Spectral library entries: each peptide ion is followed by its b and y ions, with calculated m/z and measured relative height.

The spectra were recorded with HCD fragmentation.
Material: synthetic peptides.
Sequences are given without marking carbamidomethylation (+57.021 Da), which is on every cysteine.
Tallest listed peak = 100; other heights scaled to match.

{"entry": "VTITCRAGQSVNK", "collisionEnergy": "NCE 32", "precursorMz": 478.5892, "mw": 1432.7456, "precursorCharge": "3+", "mz_array": [617.322, 667.846, 560.780, 261.156, 201.123, 147.113, 510.256, 1074.536, 1120.553, 447.256, 360.224, 632.336, 703.373, 1019.505, 430.241, 859.474, 575.315], "intensity_array": [100, 85, 81, 33, 24, 14, 14, 8, 7, 5, 4, 4, 4, 3, 2, 2, 1], "ann": ["y11++", "y12++", "y10++", "y2", "b2", "y1", "y9++", "b10", "y10", "y4", "y3", "y6", "y7", "y9", "y8++", "y8", "y5"]}

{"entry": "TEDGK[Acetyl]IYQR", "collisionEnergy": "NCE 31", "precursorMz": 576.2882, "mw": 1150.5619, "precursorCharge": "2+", "mz_array": [921.479, 466.241, 579.325, 806.452, 231.098, 175.119, 303.178, 749.430, 346.124, 573.251, 1050.521, 375.219, 686.336], "intensity_array": [100, 43, 43, 42, 32, 12, 11, 9, 8, 5, 5, 2, 1], "ann": ["y7", "y3", "y4", "y6", "b2", "y1", "y2", "y5", "b3", "b5", "y8", "y5++", "b6"]}

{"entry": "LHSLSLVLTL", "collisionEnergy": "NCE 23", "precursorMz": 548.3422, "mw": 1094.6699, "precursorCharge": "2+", "mz_array": [863.535, 233.150, 750.451, 482.795, 432.271, 346.234, 964.583, 132.102, 375.729], "intensity_array": [100, 94, 68, 46, 22, 17, 16, 15, 13], "ann": ["b8", "y2", "b7", "b9++", "b8++", "y3", "b9", "y1", "b7++"]}

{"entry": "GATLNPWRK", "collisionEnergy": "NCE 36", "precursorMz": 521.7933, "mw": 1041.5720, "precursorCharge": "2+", "mz_array": [586.346, 700.389, 230.114, 813.473, 914.521, 129.066, 147.113, 293.677, 489.293, 303.214, 350.698, 457.764, 554.293, 407.240, 343.198, 457.241, 896.474], "intensity_array": [100, 69, 41, 23, 11, 8, 7, 7, 6, 5, 5, 4, 4, 3, 2, 1, 1], "ann": ["y4", "y5", "b3", "y6", "y7", "b2", "y1", "y4++", "y3", "y2", "y5++", "y7++", "b6", "y6++", "b4", "b5", "b8"]}

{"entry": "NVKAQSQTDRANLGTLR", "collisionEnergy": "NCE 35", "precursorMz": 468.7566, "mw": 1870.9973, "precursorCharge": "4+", "mz_array": [558.810, 446.272, 450.772, 175.119, 508.286, 666.355, 765.903, 389.251, 622.839, 553.636, 730.384, 288.203, 214.119, 413.251, 541.309, 744.436, 673.399, 713.873, 314.674, 628.341, 600.310], "intensity_array": [100, 41, 32, 28, 23, 23, 22, 17, 17, 16, 13, 10, 9, 6, 6, 6, 4, 3, 2, 2, 1], "ann": ["y10++", "y4", "y8++", "y1", "y9++", "y12++", "y14++", "y3", "y11++", "y15+++", "y13++", "y2", "b2", "b4", "b5", "y7", "y6", "b13++", "b6++", "b6", "b11++"]}

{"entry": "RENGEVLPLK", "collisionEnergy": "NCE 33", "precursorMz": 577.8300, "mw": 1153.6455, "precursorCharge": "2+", "mz_array": [798.410, 357.250, 685.326, 147.113, 586.258, 1008.547, 260.197, 399.709, 470.334, 343.167, 448.235, 293.633, 895.463], "intensity_array": [100, 60, 43, 31, 19, 17, 9, 5, 5, 4, 2, 1, 1], "ann": ["b7", "y3", "b6", "y1", "b5", "b9", "y2", "b7++", "y4", "b6++", "b8++", "b5++", "b8"]}

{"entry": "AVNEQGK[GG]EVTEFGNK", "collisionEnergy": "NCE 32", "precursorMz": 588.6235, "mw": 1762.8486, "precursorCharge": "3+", "mz_array": [695.336, 465.246, 147.113, 794.404, 923.447, 171.113, 261.156, 318.177, 594.288, 797.379, 1222.606, 285.156, 414.198, 611.807, 970.459, 740.357], "intensity_array": [100, 67, 59, 53, 48, 45, 42, 41, 41, 24, 24, 19, 19, 16, 13, 12], "ann": ["y6", "y4", "y1", "y7", "y8", "b2", "y2", "y3", "y5", "y13++", "y10", "b3", "b4", "y10++", "b8", "y12++"]}

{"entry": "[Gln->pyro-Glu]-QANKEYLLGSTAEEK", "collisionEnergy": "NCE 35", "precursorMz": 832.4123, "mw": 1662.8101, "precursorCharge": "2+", "mz_array": [554.257, 721.336, 276.155, 834.420, 476.235, 147.113, 947.504, 405.198, 1110.568, 717.320, 425.214, 577.283, 297.119, 664.315, 830.404, 1239.610, 183.076, 943.488, 684.356, 361.172, 472.248, 500.759, 1000.510, 415.706, 741.378, 1087.542, 1367.705, 1517.712], "intensity_array": [100, 93, 59, 57, 43, 42, 34, 31, 31, 30, 29, 29, 25, 23, 22, 15, 8, 7, 4, 3, 3, 3, 3, 1, 1, 1, 1, 1], "ann": ["b5", "y7", "y2", "y8", "y4", "y1", "y9", "y3", "y10", "b6", "b4", "y5", "b3", "y6", "b7", "y11", "b2", "b8", "y12++", "y7++", "b8++", "b9++", "b9", "b7++", "y13++", "b10", "y12", "b14"]}